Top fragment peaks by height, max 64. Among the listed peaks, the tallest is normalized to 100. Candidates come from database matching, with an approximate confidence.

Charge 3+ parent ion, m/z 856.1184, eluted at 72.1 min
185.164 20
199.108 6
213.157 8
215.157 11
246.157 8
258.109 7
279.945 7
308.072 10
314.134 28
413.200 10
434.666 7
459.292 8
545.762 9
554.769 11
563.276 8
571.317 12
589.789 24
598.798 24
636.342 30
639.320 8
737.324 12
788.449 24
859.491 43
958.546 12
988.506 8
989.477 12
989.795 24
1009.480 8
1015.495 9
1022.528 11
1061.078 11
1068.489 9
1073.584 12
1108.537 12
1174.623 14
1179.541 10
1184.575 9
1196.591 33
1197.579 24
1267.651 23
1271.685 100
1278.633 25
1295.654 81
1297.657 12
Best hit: QESTPPRETVAVPTDVASLEAAVAK
ID confidence: strong
PTMs: none
Formula: C110H184N30O40
Theoretical neutral mass: 2565.3286 Da
Precursor mass error: +1.9 ppm
Intensity explained: 70%
Source protein: Methionine--tRNA ligase, cytoplasmic (100118578, A0A7M7LKN2)
Location: 819-843
Taxon: Nasonia vitripennis
Residues whose order the peaks leave open: Q1-E2, S3-T4, P5-V10, S18-E20, A21-K25
Fragment matches: 199.108 TP internal; 258.109 b2; 314.134 PTD internal; 413.200 VPTD internal; 459.292 y5; 554.769 b10-NH3²⁺; 563.276 b10²⁺; 571.317 y6-NH3; 589.789 b11-H2O²⁺; 598.798 b11²⁺; 636.342 y13²⁺; 639.320 b12-H2O²⁺; 788.449 y8; 859.491 y9; 958.546 y10; 1061.078 y21²⁺; 1073.584 y11; 1108.537 b10-NH3; 1174.623 y12; 1179.541 b11-NH3; 1196.591 b11; 1271.685 y13; 1278.633 b12-NH3; 1295.654 b12

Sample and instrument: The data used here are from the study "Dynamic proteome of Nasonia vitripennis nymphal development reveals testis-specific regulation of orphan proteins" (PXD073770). The material is from Nasonia vitripennis. Peptides were produced with trypsin as the protease. Note that the instrument was Q Exactive HF.